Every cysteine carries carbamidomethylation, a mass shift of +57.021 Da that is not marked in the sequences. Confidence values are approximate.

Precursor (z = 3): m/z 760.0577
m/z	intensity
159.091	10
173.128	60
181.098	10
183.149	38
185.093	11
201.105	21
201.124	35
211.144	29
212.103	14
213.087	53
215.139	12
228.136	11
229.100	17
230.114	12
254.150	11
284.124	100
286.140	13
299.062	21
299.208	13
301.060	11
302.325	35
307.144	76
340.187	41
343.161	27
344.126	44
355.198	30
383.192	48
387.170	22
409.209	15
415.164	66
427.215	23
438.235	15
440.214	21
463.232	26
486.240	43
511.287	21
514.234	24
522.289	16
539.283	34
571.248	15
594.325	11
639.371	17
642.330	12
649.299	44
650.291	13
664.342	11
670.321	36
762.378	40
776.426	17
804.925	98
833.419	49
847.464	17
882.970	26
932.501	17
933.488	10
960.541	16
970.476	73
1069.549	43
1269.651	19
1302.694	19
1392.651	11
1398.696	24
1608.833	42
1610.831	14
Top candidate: MPDAVGVPIESIVHAIGEGVCK (confident)
Mods: only the fixed ones
Elemental formula: C99H164N26O31S2
Calculated monoisotopic mass: 2277.1497 Da
Mass error: +0.7 ppm
Bond coverage: 15 of 21
Order not fixed by the main ion series: M1-P2, P8-I9, S11-I12, G17-E18, G19-V20, C21-K22
Annotation:
159.091	10	?
173.128	60	int. SI-CO
181.098	10	?
183.149	38	int. PI-CO
185.093	11	int. PD-CO
201.105	21	a2+
201.124	35	int. SI
211.144	29	int. PI
212.103	14	?
213.087	53	int. PD
215.139	12	?
228.136	11	int. AVG
229.100	17	b2+
230.114	12	?
254.150	11	int. GVP
284.124	100	int. PDA
286.140	13	int. DAV
299.062	21	?
299.208	13	?
301.060	11	?
302.325	35	?
307.144	76	y2+
340.187	41	int. PIE
343.161	27	int. DAVG
344.126	44	b3+
355.198	30	?
383.192	48	int. PDAV
387.170	22	a4+
409.209	15	?
415.164	66	b4+
427.215	23	int. PIES
438.235	15	?
440.214	21	int. PDAVG
463.232	26	y4+
486.240	43	a5+
511.287	21	?
514.234	24	b5+
522.289	16	?
539.283	34	int. PDAVGV
571.248	15	b6+
594.325	11	?
639.371	17	int. PIESIV
642.330	12	a7+
649.299	44	y6+
650.291	13	?
664.342	11	?
670.321	36	b7+
762.378	40	y7+
776.426	17	?
804.925	98	y15++
833.419	49	y8+
847.464	17	?
882.970	26	y17++
932.501	17	y18++
933.488	10	?
960.541	16	?
970.476	73	y9+
1069.549	43	y10+
1269.651	19	y12+
1302.694	19	?
1392.651	11	?
1398.696	24	y13+
1608.833	42	y15+
1610.831	14	?

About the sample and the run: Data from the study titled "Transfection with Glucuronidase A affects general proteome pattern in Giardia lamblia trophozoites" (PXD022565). The biological material was derived from Giardia duodenalis assemblage B. enzyme=trypsin. The spectra come from Q Exactive HF, and fragmentation was by HCD.